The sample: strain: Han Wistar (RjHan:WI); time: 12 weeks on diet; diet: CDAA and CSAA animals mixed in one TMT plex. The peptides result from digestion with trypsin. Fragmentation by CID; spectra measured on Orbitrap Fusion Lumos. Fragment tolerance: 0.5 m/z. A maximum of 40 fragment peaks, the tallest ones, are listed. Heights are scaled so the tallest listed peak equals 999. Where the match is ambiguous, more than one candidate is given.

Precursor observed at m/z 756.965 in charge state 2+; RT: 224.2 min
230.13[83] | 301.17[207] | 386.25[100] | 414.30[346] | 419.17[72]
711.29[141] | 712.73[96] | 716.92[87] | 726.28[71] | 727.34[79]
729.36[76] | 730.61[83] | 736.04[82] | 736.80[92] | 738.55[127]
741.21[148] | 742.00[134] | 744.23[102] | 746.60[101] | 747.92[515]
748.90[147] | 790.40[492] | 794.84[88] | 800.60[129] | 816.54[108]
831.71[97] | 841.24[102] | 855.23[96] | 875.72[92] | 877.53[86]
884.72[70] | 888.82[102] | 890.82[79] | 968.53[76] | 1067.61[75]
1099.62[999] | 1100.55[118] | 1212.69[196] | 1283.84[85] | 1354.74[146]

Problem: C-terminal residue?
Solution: Arginine, i.e. R.

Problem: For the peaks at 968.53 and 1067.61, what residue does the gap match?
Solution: Gap: 99.08 | Match: valine (V) | Residue mass: 99.07

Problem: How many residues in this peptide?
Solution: 13 residues.

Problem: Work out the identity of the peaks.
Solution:
- b1, 301.17
- a2, 386.25
- b2, 414.30
- y7, 729.36
- prec-H2O^2, 747.92
- y8, 816.54
- b8, 968.53
- b9, 1067.61
- y11, 1099.62
- y11 M+1, 1100.55
- y12, 1212.69

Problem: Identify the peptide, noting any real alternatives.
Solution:
#1 (tmt)-ALPSVSALVSALR: very strong

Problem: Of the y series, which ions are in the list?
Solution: y7, y8, y11 and y12.

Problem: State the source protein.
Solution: Afamin (Afm, P36953), residues 520 to 532.

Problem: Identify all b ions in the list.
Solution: b1, b2, b8 and b9.

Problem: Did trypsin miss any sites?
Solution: Count: 0.